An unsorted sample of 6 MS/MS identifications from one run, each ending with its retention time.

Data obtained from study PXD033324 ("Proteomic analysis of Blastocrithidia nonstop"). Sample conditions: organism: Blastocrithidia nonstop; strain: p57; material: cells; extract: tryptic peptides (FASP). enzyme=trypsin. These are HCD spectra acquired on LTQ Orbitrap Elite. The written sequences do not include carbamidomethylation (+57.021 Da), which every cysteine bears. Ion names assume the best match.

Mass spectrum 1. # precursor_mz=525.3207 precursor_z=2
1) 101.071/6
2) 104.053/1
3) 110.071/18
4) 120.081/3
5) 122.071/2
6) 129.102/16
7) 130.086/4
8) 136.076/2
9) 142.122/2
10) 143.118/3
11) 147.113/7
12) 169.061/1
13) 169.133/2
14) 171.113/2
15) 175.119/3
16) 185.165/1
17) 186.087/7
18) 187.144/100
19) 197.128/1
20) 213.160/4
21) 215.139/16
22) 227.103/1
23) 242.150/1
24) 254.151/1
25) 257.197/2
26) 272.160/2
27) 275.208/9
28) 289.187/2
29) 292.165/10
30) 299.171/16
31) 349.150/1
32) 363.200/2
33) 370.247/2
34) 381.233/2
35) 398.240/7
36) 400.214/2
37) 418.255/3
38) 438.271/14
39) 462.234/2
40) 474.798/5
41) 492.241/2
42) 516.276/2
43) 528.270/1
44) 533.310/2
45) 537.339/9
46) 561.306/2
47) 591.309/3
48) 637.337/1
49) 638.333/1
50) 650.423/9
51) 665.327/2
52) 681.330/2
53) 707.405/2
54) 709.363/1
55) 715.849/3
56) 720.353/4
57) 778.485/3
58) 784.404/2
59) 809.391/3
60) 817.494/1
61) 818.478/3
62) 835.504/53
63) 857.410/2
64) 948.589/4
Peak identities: 147.113 [y1], 275.208 [y2], 438.271 [y3], 537.339 [y4], 650.423 [y5], 778.485 [y6], 835.504 [y7], 418.255 [y7^2], 948.589 [y8], 474.798 [y8^2], 215.139 [b2], 272.160 [b3], 129.102 [y1-H2O], 130.086 [y1-NH3], 257.197 [y2-H2O], 381.233 [y6-NH3^2], 818.478 [y7-NH3], 197.128 [b2-H2O], 254.151 [b3-H2O], 187.144 [a2], 143.118 [internal LG-CO], 171.113 [internal LG], 185.165 [internal LV-CO], 186.087 [internal GQ], 213.160 [internal LV], 242.150 [internal QL], 292.165 [internal YK], 299.171 [internal LGQ], 398.240 [internal GQLV], 101.071 [Imm-Q], 136.076 [Imm-Y]
Best match: TLGQLVYKK 99%
RT: 40.8 min

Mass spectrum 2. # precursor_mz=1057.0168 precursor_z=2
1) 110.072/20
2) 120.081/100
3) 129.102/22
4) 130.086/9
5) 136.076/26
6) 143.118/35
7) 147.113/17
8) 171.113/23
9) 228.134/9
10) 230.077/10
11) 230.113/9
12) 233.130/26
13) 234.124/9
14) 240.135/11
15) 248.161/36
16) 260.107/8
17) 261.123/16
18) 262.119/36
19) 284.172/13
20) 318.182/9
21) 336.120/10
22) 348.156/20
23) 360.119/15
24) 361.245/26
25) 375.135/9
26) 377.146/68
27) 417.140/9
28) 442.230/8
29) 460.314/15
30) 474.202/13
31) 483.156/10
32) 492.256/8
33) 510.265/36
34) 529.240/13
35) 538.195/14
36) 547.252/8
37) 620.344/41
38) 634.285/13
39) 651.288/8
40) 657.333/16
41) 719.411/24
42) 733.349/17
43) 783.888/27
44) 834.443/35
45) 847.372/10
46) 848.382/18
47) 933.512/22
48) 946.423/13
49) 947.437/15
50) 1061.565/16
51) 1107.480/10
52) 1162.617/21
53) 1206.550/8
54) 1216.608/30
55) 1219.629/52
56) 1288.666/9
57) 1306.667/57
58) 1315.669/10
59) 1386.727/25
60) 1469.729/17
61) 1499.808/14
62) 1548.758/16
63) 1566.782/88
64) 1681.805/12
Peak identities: 147.113 [y1], 248.161 [y2], 361.245 [y3], 460.314 [y4], 620.344 [y5], 719.411 [y6], 834.443 [y7], 933.512 [y8], 1061.565 [y9], 1162.617 [y10], 1219.629 [y11], 1306.667 [y12], 1469.729 [y13], 1566.782 [y14], 783.888 [y14^2], 1681.805 [y15], 171.113 [b2], 318.182 [b3], 547.252 [b5], 129.102 [y1-H2O], 130.086 [y1-NH3], 1288.666 [y12-H2O], 1548.758 [y14-H2O], 529.240 [b5-H2O], 143.118 [a2], 228.134 [internal QV], 230.077 [internal ND], 230.113 [internal TQ], 233.130 [internal PY-CO], 234.124 [internal FN-CO], 260.107 [internal VC], 261.123 [internal PY], 262.119 [internal FN], 348.156 [internal PYS], 375.135 [internal DVC], 377.146 [internal FND], 442.230 [internal QVDV], 474.202 [internal FNDP], 634.285 [internal PYSGTQ], 120.081 [Imm-F], 136.076 [Imm-Y]
Best match: GIFNDPYSGTQVDVCVITK 99%
RT: 77.7 min

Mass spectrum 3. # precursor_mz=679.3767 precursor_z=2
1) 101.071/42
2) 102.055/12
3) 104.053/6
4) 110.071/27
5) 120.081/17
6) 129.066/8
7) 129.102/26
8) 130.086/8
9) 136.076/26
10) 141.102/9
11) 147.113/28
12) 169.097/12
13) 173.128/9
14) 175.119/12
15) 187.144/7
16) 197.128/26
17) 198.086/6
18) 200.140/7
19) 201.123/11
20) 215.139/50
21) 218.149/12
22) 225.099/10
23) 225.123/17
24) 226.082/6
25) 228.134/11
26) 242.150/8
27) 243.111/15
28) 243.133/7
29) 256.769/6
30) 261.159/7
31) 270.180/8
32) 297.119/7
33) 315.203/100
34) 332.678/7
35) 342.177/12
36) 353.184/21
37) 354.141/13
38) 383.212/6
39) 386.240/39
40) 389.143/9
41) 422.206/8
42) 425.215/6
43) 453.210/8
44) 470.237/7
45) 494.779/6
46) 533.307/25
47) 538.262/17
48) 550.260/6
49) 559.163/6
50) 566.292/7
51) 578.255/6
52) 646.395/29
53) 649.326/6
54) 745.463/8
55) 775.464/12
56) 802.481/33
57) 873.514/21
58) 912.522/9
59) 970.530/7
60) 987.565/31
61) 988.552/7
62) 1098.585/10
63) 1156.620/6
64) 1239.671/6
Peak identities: 147.113 [y1], 218.149 [y2], 315.203 [y3], 386.240 [y4], 533.307 [y5], 646.395 [y6], 745.463 [y7], 802.481 [y8], 873.514 [y9], 987.565 [y10], 243.133 [b2], 129.102 [y1-H2O], 130.086 [y1-NH3], 200.140 [y2-H2O], 201.123 [y2-NH3], 970.530 [y10-NH3], 1098.585 [y11-NH3], 225.123 [b2-H2O], 353.184 [b3-H2O], 538.262 [b5-H2O], 102.055 [a1], 215.139 [a2], 129.066 [internal AG], 141.102 [internal AP-CO], 169.097 [internal AP], 228.134 [internal AGV], 242.150 [internal LQ], 243.111 [internal QN], 261.159 [internal LF], 270.180 [internal GVL], 342.177 [internal NAGV], 101.071 [Imm-Q], 120.081 [Imm-F]
Best match: ELQNAGVLFAPAK 99%
RT: 62.7 min

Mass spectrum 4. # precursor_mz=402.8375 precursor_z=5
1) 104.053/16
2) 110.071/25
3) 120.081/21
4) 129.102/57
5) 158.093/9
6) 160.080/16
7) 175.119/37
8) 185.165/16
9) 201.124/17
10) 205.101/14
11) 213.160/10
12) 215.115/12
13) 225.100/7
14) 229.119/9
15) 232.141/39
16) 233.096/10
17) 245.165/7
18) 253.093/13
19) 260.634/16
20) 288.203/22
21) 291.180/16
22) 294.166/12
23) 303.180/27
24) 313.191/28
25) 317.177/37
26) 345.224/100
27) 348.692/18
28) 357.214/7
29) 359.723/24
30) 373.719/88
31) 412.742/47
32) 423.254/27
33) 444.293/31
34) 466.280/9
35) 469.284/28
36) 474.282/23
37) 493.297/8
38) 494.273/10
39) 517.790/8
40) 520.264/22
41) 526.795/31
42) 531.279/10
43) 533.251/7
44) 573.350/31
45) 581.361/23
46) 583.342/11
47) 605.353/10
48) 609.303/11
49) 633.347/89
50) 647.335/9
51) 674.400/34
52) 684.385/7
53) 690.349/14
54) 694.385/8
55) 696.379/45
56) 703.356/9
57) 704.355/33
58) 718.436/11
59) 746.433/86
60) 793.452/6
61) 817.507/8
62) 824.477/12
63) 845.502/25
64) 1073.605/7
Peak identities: 175.119 [y1], 232.141 [y2], 345.224 [y3], 444.293 [y4], 581.361 [y5], 291.180 [y5^2], 696.379 [y6], 348.692 [y6^2], 824.477 [y7], 412.742 [y7^2], 469.284 [y8^2], 313.191 [y8^3], 526.795 [y9^2], 583.342 [y10^2], 294.166 [b2], 520.264 [b4], 260.634 [b4^2], 633.347 [b5], 317.177 [b5^2], 746.433 [b6], 373.719 [b6^2], 845.502 [b7], 423.254 [b7^2], 1073.605 [b9], 158.093 [y1-NH3], 215.115 [y2-NH3], 517.790 [y9-H2O^2], 605.353 [a5], 718.436 [a6], 817.507 [a7], 185.165 [internal IV-CO], 201.124 [internal ID-CO], 213.160 [internal IV], 225.100 [internal DH-CO], 229.119 [internal ID], 253.093 [internal DH], 357.214 [internal DLK], 494.273 [internal LKDH], 110.071 [Imm-H]
Best match: HRPEIIVIDLKDHVLGR 99%
RT: 59.1 min

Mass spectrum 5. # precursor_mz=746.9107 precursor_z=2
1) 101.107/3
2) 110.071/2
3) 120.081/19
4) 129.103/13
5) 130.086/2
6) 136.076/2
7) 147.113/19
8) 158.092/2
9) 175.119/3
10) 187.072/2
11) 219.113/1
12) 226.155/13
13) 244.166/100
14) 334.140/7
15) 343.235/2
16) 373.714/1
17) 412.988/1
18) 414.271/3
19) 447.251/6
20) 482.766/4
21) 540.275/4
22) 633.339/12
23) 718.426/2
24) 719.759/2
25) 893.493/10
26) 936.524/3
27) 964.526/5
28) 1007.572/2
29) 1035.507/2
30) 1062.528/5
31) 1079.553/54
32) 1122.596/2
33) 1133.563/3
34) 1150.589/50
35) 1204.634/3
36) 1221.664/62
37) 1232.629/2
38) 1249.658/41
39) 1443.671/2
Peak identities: 147.113 [y1], 244.166 [y2], 343.235 [y3], 414.271 [y4], 633.339 [b5], 373.714 [b6^2], 893.493 [b7], 447.251 [b7^2], 964.526 [b8], 482.766 [b8^2], 1079.553 [b9], 540.275 [b9^2], 1150.589 [b10], 1249.658 [b11], 129.103 [y1-H2O], 130.086 [y1-NH3], 226.155 [y2-H2O], 1062.528 [b9-NH3], 1133.563 [b10-NH3], 1232.629 [b11-NH3], 1122.596 [a10], 1221.664 [a11], 187.072 [internal AD], 219.113 [internal FA], 334.140 [internal FAD], 101.107 [Imm-K], 120.081 [Imm-F]
Best match: RVTFELFADAVPK 99%
RT: 71.7 min

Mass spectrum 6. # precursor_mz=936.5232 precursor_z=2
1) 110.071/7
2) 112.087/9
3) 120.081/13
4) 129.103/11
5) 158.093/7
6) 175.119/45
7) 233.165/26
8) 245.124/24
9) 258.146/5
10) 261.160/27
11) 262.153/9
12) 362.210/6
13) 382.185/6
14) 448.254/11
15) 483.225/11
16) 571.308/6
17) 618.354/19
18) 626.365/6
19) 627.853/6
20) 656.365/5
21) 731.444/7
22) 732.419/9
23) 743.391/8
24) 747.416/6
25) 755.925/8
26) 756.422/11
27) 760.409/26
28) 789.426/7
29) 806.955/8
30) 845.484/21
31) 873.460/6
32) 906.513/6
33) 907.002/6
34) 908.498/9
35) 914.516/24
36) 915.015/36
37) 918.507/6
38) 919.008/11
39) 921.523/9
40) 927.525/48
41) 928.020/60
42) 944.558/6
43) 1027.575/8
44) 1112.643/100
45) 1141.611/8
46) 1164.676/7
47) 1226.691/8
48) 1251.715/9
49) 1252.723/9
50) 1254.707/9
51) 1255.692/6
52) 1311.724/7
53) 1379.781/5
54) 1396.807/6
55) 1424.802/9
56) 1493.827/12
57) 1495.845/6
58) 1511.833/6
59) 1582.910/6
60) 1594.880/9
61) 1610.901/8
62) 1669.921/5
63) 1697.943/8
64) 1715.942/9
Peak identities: 175.119 [y1], 262.153 [y2], 448.254 [y4], 618.354 [y6], 731.444 [y7], 845.484 [y8], 944.558 [y9], 1112.643 [y11], 1396.807 [y13], 755.925 [y15^2], 261.160 [b2], 362.210 [b3], 760.409 [b7], 1027.575 [b10], 1141.611 [b11], 571.308 [b11^2], 1254.707 [b12], 627.853 [b12^2], 1311.724 [b13], 656.365 [b13^2], 1424.802 [b14], 1511.833 [b15], 756.422 [b15^2], 1610.901 [b16], 1697.943 [b17], 158.093 [y1-NH3], 245.124 [y2-NH3], 1251.715 [y12-NH3], 626.365 [y12-NH3^2], 1379.781 [y13-NH3], 1594.880 [y16-NH3], 743.391 [b7-NH3], 1493.827 [b15-H2O], 747.416 [b15-H2O^2], 233.165 [a2], 732.419 [a7], 1582.910 [a16], 927.525 [p-H2O^2], 928.020 [p-NH3^2], 258.146 [internal GLS], 112.087 [Imm-R-NH3], 120.081 [Imm-F], 1252.723 [y12-NH3+i]
Best match: LFTGGQRPAVNIGLSVSR 99%
RT: 61.5 min